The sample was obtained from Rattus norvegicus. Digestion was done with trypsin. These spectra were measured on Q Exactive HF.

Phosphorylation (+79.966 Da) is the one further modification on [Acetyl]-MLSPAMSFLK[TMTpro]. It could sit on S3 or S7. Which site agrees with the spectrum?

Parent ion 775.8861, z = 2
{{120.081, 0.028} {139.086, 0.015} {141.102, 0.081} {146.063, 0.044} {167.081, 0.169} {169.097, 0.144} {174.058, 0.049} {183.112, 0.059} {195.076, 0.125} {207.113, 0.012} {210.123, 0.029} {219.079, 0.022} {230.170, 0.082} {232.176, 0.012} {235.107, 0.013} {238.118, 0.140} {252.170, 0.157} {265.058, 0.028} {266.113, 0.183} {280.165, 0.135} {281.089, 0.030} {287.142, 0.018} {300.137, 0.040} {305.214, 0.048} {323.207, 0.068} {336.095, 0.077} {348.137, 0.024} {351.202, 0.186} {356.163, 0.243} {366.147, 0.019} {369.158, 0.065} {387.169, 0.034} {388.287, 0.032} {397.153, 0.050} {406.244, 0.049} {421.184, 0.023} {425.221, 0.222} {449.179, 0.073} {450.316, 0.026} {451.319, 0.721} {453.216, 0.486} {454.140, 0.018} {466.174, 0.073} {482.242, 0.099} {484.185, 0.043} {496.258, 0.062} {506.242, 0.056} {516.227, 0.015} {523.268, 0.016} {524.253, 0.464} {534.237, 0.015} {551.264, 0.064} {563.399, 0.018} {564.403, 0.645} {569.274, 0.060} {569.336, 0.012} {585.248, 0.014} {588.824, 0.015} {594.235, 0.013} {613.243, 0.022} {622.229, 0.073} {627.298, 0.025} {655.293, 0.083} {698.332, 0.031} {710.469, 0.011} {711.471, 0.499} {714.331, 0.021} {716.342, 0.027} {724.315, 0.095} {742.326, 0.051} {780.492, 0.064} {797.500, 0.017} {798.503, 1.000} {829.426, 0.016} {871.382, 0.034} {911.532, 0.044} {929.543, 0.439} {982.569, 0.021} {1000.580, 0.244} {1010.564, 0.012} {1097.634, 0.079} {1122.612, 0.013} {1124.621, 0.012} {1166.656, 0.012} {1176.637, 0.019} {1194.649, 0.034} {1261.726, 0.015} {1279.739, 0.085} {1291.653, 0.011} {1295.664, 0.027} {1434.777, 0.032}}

Checked against y4 at 798.503, y5 at 929.543 and y6 at 1000.580: S3 fits, no fit for S7. The modification is on S3: [Acetyl]-MLS[Phospho]PAMSFLK[TMTpro].

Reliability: very high
Peak identities:
ion	m/z
y4	798.503
y1	451.319
y2	564.403
y3	711.471
b4-H3PO4	453.216
b5-H3PO4	524.253
y5	929.543
y6	1000.580
b3-H3PO4	356.163
internal-PA	169.097
y9-H3PO4	1279.739
b6-H3PO4	655.293
internal-PA-CO	141.102
y7	1097.634
internal-S[Phospho]PA	336.095
internal-LS[Phospho]PA	449.179
b5	622.229
y4-H2O	780.492
b7-H3PO4	742.326
b1	174.058
tag ion	305.214
y5-H2O	911.532
a1	146.063
internal-PAM	300.137
internal-PAMS	387.169
internal-LS[Phospho]	281.089
internal-S[Phospho]P	265.058
immonium F	120.081
internal-MSF-H2O	348.137
internal-MS	219.079
y6-H2O	982.569
internal-MSF	366.147
b2	287.142
b3	454.140
internal-PAMSF	534.237
a5	594.235
internal-SF	235.107
y8-H3PO4	1166.656
internal-SF-CO	207.113